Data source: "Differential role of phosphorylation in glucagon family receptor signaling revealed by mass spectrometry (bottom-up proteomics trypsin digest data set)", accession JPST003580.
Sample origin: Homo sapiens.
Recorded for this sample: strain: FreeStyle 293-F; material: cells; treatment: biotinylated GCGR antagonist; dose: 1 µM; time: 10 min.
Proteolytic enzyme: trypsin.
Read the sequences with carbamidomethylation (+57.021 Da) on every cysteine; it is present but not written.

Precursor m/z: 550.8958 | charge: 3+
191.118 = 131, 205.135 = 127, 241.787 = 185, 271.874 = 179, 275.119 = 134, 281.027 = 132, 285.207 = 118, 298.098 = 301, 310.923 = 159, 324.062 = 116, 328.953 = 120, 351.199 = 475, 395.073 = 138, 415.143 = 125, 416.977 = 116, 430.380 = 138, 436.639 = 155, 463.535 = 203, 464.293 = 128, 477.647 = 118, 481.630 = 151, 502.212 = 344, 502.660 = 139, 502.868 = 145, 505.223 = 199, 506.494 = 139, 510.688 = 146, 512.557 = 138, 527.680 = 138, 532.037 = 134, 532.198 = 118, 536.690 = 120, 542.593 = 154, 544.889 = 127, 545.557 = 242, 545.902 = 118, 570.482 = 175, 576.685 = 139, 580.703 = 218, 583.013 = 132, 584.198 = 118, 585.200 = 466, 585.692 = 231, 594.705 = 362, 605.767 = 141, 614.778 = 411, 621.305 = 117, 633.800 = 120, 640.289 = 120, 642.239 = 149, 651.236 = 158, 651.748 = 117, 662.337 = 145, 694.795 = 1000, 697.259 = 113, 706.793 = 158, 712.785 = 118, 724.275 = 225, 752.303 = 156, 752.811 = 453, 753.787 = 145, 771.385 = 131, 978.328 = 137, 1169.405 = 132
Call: FDCHHCNESLFGK
Posterior probability: 0.99
PTMs: only the fixed ones | Elemental formula: C70H99N21O22S2 | Monoisotopic mass: 1649.6715 Da | Precursor mass error: -3.6 ppm | Share of listed intensity explained: 32% | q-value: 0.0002 | Protein match: Four and a half LIM domains protein 2 (FHL2, Q14192) | Position in protein: 5-17 | Taxon: Homo sapiens | Observed mass: 1649.666 Da | Stretches of unproven order: C6-S9, G12-K13
Interpreted peaks: 694.795 y11(2+), 351.199 y3, 585.200 b9-H2O(2+), 614.778 y10(2+), 585.692 b9-NH3(2+), 724.275 b11(2+), 752.303 y12(2+), 642.239 b10-NH3(2+), 605.767 y10-H2O(2+), 1169.405 b9-H2O, 464.293 y4, 544.889 precursor-H2O(3+), 477.647 b7-NH3(2+), 697.259 b5